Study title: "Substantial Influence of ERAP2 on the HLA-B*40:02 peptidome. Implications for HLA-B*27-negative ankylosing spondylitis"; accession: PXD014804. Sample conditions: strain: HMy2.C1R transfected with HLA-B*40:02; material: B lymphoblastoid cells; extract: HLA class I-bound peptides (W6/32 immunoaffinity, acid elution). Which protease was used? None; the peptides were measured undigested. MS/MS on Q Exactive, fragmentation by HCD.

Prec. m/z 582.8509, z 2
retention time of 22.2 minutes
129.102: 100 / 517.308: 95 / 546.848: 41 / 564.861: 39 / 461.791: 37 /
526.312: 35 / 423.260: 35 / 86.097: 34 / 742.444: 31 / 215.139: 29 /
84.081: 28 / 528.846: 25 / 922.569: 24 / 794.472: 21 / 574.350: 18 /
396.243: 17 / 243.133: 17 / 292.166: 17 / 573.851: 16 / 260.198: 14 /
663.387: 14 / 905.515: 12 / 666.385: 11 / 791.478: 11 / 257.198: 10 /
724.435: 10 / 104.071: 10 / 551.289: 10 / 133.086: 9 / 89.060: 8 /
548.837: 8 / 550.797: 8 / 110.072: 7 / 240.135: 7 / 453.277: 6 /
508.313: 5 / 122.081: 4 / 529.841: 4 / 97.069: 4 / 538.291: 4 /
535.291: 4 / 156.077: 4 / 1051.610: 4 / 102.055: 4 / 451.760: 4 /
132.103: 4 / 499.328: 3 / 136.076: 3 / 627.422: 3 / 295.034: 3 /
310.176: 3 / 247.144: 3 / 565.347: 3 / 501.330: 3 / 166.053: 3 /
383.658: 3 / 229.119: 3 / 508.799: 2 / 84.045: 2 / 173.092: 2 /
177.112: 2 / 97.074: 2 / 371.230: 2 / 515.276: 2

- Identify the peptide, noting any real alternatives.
  LEKKKDYKL (0.99)

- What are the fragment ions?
  132.103,y1 +L
260.198,y2 +K
423.260,y3 +Y
538.291,y4 +D
666.385,y5 +K
794.472,y6 +K
922.569,y7 +K
461.791,y7++
1051.610,y8 +E
526.312,y8++
243.133,b2 +LE
371.230,b3 +K
499.328,b4 +K
627.422,b5 +K
742.444,b6 +D
905.515,b7 +Y
517.308,b8++ +K
453.277,y7-NH3++
724.435,b6-H2O
508.799,b8-NH3++
215.139,a2
573.851,precursor-H2O++
574.350,precursor-NH3++
257.198,int. KK
292.166,int. YK
535.291,int. KKDY
84.045,imm E-H2O
84.081,imm K-NH3
86.097,imm L/I
102.055,imm E
136.076,imm Y

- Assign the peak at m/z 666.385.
  The peak at m/z 666.385 is y5: the last 5 residues (KDYKL), charge 1+.

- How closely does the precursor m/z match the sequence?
  theoretical_mz=582.8530; error=-3.6 ppm.

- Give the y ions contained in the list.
  y1, y2, y3, y4, y5, y6, y7 and y8.